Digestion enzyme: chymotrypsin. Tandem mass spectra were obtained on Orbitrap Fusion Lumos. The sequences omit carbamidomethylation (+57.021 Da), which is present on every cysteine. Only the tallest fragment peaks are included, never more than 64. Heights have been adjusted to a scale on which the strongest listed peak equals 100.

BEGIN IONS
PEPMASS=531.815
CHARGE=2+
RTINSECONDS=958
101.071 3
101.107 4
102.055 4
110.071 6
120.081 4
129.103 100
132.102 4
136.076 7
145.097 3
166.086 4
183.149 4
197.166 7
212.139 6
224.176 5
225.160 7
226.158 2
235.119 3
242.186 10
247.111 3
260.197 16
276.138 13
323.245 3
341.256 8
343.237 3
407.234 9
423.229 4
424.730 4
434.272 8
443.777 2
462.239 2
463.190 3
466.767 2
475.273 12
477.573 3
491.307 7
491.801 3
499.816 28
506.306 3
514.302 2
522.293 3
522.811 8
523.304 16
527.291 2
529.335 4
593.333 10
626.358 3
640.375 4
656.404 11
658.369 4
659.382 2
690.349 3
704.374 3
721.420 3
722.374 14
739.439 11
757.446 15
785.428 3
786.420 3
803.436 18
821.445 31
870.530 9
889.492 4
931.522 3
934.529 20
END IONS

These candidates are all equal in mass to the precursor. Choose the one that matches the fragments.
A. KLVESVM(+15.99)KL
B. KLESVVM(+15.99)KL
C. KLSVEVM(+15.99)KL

A

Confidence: 99%
Explained peaks: a1 101.11, imm. E 102.06, y1 132.10, b2-H2O 224.18, b2-NH3 225.16, b2 242.19, y2 260.20, b3-H2O 323.25, b3 341.26, y3-CH4SO 343.24, y3 407.23, int(SVM(+15.99)K) 462.24, parent-CH4SO^2 499.82, y4 506.31, parent-H2O^2 522.81, parent-NH3^2 523.30, y5-CH4SO 529.34, y5 593.33, b6 656.40, y6-H2O 704.37, y6 722.37, b7-CH4SO 739.44, y7-CH4SO 757.45, b7-H2O 785.43, b7 803.44, y7 821.45, y8-CH4SO 870.53, b8 931.52, y8 934.53